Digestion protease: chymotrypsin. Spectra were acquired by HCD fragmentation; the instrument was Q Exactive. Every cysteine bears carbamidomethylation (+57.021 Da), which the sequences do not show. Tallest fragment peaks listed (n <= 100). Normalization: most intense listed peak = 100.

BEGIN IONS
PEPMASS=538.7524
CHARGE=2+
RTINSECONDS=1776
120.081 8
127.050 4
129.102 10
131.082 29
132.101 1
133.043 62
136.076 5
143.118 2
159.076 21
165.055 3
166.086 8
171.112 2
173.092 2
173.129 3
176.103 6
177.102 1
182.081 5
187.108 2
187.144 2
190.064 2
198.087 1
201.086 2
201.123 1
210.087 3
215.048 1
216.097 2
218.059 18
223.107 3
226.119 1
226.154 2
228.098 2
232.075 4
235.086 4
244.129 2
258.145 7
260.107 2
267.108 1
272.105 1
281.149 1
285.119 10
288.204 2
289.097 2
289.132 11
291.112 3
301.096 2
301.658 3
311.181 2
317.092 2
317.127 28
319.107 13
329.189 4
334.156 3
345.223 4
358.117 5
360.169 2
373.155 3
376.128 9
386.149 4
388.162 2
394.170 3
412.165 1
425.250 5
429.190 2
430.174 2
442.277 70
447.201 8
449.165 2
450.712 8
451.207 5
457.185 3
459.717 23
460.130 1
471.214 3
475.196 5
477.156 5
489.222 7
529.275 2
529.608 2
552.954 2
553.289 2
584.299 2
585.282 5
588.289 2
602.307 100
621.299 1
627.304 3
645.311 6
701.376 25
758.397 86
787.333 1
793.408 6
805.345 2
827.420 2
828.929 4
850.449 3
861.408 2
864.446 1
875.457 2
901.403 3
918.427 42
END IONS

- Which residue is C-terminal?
  L/I = leucine or isoleucine.

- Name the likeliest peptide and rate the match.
  SACGVCPGRL [0.99]

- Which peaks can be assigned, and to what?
  131.082  a2
132.101  y1
133.043  immonium C(cam)
159.076  b2
190.064  internal CG-CO
218.059  internal CG
232.075  internal AC
260.107  internal VC
288.204  y2
289.097  internal ACG
291.112  a3
301.096  b3-H2O
301.658  y5^2
311.181  internal PGR
317.127  internal CGV
319.107  b3
345.223  y3
358.117  b4-H2O
376.128  b4
388.162  internal ACGV
425.250  y4-NH3
442.277  y4
447.201  a5
451.207  y8-NH3^2
457.185  b5-H2O
459.717  y8^2
471.214  internal CPGR
475.196  b5
477.156  internal CGVC
585.282  y5-NH3
602.307  y5
701.376  y6
758.397  y7
901.403  y8-NH3
918.427  y8

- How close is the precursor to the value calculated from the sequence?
  Computed m/z 538.7524, giving 0.0 ppm error.

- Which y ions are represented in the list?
  y1, y2, y3, y4, y5, y6, y7 and y8.

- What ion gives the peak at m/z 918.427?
  m/z: 918.427 | Ion: y8 | Description: the last 8 residues (CGVCPGRL), charge 1+